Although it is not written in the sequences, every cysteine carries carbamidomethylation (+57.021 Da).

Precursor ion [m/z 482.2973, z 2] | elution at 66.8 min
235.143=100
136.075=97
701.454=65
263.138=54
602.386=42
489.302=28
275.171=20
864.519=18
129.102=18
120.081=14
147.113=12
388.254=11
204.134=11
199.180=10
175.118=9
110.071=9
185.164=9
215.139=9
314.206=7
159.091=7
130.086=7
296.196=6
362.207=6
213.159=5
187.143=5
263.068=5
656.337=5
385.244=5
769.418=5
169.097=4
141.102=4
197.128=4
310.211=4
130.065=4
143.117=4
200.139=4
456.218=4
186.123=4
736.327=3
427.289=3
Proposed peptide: VYVITLAGK
Certainty: 99%
Calculated monoisotopic mass: 962.5801 Da
Intensity explained: 84%
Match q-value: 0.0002
From protein: Delta(3)-Delta(2)-enoyl-CoA isomerase (Mp_6g16330, A0AAF6BSN4)
Residues: 14-22
Organism: Marchantia polymorpha
Observed mass: 962.580 Da
Stretches of unproven order: none
Assigned peaks:
235.143=100 <a2+>
136.075=97 <imm(Y)>
701.454=65 <y7+>
263.138=54 <b2+>
602.386=42 <y6+>
489.302=28 <y5+>
275.171=20 <y3+>
864.519=18 <y8+>
129.102=18 <y1-H2O+>
120.081=14 <?>
147.113=12 <y1+>
388.254=11 <y4+>
204.134=11 <y2+>
199.180=10 <?>
175.118=9 <?>
110.071=9 <?>
185.164=9 <internal-VI-CO>
215.139=9 <internal-IT>
314.206=7 <internal-VIT>
159.091=7 <?>
130.086=7 <y1-NH3+>
296.196=6 <internal-VIT-H2O>
362.207=6 <b3+>
213.159=5 <internal-VI>
187.143=5 <internal-IT-CO>
263.068=5 <?>
656.337=5 <?>
385.244=5 <?>
769.418=5 <?>
169.097=4 <?>
141.102=4 <?>
197.128=4 <internal-IT-H2O>
310.211=4 <?>
130.065=4 <?>
143.117=4 <?>
200.139=4 <?>
456.218=4 <?>
186.123=4 <y2-H2O+>
736.327=3 <?>
427.289=3 <internal-VITL>

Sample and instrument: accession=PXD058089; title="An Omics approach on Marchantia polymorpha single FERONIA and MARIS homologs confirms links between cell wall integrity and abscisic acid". Sampled organism(s): Marchantia polymorpha. Experimental condition: run type: fraction series; material: thallus with rhizoids; pooled conditions: Tak-1, Tak-2, Mpfer-1, Mpmri-1; extract: strong cation exchange fractionation; fraction: SCX fraction 8. Enzymatic digestion was performed using trypsin. Instrument and fragmentation method: Q Exactive Plus, HCD.